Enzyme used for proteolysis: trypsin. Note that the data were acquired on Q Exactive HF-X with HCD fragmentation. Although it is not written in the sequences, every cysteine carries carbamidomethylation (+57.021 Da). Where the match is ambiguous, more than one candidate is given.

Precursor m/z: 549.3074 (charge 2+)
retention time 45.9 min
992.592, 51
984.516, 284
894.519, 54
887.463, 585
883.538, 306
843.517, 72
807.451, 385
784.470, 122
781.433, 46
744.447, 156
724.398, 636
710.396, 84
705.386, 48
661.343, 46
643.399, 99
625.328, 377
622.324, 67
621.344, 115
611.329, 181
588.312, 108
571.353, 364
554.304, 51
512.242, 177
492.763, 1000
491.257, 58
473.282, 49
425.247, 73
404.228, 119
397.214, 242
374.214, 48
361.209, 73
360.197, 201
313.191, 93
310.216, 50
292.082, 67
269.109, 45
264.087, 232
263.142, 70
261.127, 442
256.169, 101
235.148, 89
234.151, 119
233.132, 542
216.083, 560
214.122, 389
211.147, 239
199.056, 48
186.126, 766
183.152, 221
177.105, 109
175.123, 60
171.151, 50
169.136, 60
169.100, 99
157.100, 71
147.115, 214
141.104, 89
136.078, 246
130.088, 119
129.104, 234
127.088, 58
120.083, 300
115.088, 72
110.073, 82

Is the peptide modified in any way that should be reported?
No, none.

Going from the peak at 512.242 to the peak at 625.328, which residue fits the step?
The residue mass of leucine or isoleucine (L/I) is 113.084, which matches the gap of 113.086.

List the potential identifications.
IPYVIDYSK [near certain]

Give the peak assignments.
y1 (147.115); y2 (234.151); y3 (397.214); y4 (512.242); y5 (625.328); y6 (724.398); y7 (887.463); y8 (984.516); y8²⁺ (492.763); b2 (211.147); b3 (374.214); b4 (473.282); y1-H2O (129.104); y1-NH3 (130.088); a2 (183.152); int. PYV (360.197); int. YVID (491.257); int. PYVID (588.312); Y immonium (136.078)
Looks chimeric with: GVVVTGGGALLR/2 at m/z 549.84, with b2 (157.100); y1 (175.123); b3 (256.169); y7 (643.399); y8 (744.447); y9 (843.517)